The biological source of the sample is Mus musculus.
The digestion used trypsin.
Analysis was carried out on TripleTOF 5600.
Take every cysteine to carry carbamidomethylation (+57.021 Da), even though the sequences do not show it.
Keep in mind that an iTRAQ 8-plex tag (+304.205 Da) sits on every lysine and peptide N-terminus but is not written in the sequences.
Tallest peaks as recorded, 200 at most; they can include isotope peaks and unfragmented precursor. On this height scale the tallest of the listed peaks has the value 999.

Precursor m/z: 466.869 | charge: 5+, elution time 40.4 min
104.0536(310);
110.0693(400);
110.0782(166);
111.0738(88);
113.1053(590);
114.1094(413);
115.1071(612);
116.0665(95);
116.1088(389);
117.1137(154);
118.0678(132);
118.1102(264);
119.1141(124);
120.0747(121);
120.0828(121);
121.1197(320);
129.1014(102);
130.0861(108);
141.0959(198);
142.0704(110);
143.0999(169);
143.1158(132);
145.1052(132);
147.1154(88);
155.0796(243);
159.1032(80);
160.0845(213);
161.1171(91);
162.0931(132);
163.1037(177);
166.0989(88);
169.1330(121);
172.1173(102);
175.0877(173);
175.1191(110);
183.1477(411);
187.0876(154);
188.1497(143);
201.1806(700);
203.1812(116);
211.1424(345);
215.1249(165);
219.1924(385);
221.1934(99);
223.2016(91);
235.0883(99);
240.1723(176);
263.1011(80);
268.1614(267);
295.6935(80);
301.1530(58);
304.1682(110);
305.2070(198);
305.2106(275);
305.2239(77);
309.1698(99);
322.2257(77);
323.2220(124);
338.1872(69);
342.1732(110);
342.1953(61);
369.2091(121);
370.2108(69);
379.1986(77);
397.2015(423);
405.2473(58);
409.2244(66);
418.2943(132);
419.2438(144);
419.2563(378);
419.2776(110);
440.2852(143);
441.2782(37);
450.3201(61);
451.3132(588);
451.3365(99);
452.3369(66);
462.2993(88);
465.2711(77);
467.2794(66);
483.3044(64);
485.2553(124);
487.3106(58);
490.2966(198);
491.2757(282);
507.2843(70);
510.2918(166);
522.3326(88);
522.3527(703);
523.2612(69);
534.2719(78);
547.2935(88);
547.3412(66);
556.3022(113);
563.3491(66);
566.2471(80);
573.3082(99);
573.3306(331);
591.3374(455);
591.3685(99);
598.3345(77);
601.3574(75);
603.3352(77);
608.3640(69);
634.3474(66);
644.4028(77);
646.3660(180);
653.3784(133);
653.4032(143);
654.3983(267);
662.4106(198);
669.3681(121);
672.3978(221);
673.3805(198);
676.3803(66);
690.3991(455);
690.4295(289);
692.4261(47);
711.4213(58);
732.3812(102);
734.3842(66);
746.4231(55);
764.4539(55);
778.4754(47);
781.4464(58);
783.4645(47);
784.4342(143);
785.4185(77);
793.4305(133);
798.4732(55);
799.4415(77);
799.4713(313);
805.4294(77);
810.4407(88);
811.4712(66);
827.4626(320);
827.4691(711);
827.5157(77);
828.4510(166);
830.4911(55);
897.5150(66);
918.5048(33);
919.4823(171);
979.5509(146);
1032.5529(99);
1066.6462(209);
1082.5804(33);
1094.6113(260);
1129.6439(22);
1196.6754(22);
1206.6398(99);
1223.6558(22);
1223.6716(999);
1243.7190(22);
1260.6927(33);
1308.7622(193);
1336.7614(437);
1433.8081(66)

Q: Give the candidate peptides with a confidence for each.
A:
* NATVHPGLELPLMMAK (99%)

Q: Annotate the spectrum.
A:
immonium M 104.0536
immonium H 110.0693
immonium H+i 111.0738
reporter 113.1053
reporter 114.1094
reporter 115.1071
reporter 116.1088
reporter 117.1137
reporter 118.1102
reporter 119.1141
reporter 121.1197
cleaved tag 305.2106
b1 419.2563
y1 451.3132
a2 462.2993
b2 490.2966
b7^2 491.2757
int. PGLEL 510.2918
y2 522.3527
a3 563.3491
b3-H2O 573.3306
b3 591.3374
b9-H2O^2 603.3352
y3 653.4032
a4 662.4106
b4-H2O 672.3978
b4-NH3 673.3805
b4 690.3991
y4 784.4342
a5 799.4713
b5-NH3 810.4407
b5 827.4691
y5 897.5150
b8 1094.6113
b9-NH3 1206.6398
b9 1223.6716
a10 1308.7622
b10 1336.7614
b11 1433.8081

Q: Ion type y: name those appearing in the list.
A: y1, y2, y3, y4 and y5.